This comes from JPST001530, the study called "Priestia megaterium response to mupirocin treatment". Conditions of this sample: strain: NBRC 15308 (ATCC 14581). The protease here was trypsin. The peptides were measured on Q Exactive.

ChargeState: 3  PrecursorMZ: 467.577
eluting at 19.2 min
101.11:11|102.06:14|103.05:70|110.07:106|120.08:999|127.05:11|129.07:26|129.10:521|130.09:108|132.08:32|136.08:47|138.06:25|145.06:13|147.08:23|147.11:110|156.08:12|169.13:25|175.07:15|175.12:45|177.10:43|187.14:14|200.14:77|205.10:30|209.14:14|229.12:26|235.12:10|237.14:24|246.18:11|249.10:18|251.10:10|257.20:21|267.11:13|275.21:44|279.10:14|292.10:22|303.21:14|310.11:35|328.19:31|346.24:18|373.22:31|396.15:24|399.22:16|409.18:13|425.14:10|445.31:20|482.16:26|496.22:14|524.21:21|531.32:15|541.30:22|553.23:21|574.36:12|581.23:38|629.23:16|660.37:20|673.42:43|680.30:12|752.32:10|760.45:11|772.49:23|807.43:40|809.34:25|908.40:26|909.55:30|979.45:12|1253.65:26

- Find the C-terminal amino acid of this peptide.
  K, that is, lysine.

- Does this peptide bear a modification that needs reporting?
  No, none to report.

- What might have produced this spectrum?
  FGDGDHVVEVAKK
Estimated confidence: almost certain, 99%

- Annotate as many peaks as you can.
  101.11 -> imm K, 102.06 -> imm E, 110.07 -> imm H, 120.08 -> imm F, 129.10 -> y1-H2O, 130.09 -> y1-NH3, 147.11 -> y1, 177.10 -> a2, 200.14 -> AK internal, 205.10 -> b2, 209.14 -> HV-CO internal, 229.12 -> VE internal, 237.14 -> HV internal, 257.20 -> y2-H2O, 275.21 -> y2, 310.11 -> GDH internal, 328.19 -> VVE internal, 346.24 -> y3, 399.22 -> VEVA internal, 409.18 -> GDHV internal, 425.14 -> DGDH internal, 445.31 -> y4, 541.30 -> y10 2+, 574.36 -> y5, 629.23 -> b6, 673.42 -> y6, 772.49 -> y7, 909.55 -> y8, 1253.65 -> y12

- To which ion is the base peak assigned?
  mz=120.08; ion=imm F; description=the immonium ion of phenylalanine

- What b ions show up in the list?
  b2 and b6.

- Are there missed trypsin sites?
  missed=1; after K12.